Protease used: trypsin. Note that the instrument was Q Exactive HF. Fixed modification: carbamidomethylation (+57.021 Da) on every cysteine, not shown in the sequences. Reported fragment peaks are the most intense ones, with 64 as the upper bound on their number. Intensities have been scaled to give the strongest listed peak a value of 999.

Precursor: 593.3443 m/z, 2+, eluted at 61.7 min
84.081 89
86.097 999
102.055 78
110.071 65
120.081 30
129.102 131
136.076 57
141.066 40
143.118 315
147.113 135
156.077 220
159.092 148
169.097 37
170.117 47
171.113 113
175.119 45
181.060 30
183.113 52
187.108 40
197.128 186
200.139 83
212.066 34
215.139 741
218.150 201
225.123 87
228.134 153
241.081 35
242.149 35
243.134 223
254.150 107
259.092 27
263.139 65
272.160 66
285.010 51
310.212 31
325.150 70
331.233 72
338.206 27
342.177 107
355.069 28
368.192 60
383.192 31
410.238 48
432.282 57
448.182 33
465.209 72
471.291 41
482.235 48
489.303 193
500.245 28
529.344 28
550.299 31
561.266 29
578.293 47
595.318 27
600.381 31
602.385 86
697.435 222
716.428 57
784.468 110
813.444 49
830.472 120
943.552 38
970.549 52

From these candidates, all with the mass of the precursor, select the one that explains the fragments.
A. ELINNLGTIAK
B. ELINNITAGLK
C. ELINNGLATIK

The peptide is ELINNLGTIAK (A). b and y ions matched in the spectrum: 10 for A, 7 for B and 7 for C.

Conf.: firm, 99%
Peak assignments: 84.081 (immonium K-NH3); 86.097 (immonium L/I); 102.055 (a1); 129.102 (y1-H2O); 143.118 (int. LG-CO); 147.113 (y1); 171.113 (int. LG); 200.139 (y2-H2O); 215.139 (a2); 218.150 (y2); 225.123 (b2-H2O); 228.134 (int. IN); 243.134 (b2); 254.150 (int. LGT-H2O); 272.160 (int. LGT); 331.233 (y3); 338.206 (b3-H2O); 342.177 (int. INN); 432.282 (y4); 471.291 (y5-H2O); 489.303 (y5); 602.385 (y6); 716.428 (y7); 813.444 (y8-NH3); 830.472 (y8); 943.552 (y9)